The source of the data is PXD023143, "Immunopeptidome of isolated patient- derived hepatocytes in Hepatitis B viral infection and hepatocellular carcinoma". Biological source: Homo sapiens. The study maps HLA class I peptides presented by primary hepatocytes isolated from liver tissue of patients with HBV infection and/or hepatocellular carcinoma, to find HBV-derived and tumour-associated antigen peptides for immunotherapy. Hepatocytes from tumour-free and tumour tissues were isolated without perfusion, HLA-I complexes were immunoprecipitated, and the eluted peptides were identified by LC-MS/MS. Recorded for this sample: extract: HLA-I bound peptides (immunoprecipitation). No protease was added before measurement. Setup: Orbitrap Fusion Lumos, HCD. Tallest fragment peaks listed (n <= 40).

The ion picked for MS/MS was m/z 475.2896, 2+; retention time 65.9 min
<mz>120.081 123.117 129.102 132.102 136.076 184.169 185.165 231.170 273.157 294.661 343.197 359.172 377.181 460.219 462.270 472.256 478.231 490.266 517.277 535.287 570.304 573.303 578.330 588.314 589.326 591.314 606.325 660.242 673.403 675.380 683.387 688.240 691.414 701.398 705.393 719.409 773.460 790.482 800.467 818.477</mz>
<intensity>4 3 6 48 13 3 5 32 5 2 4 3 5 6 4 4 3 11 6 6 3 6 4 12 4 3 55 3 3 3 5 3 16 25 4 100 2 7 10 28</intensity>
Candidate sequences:
* KTFGTAIVI (prob. 0.99)
Modifications: none
Elemental formula: C45H76N10O12
Calculated mass: 948.5644 Da
Share of listed intensity explained: 78%
Cleavages seen: 4 of 8
Source protein: Cullin-4A (CUL4A, Q13619)
Protein positions: 345-353
Assignments:
* 132.102 = y1
* 231.170 = y2
* 535.287 = b5
* 606.325 = b6
* 719.409 = b7
* 818.477 = b8
* 517.277 = b5-H2O
* 588.314 = b6-H2O
* 294.661 = b6-H2O^2+
* 701.398 = b7-H2O
* 800.467 = b8-H2O
* 578.330 = a6
* 691.414 = a7
* 790.482 = a8
* 343.197 = internal GTAI
* 377.181 = internal FGTA
* 120.081 = imm. F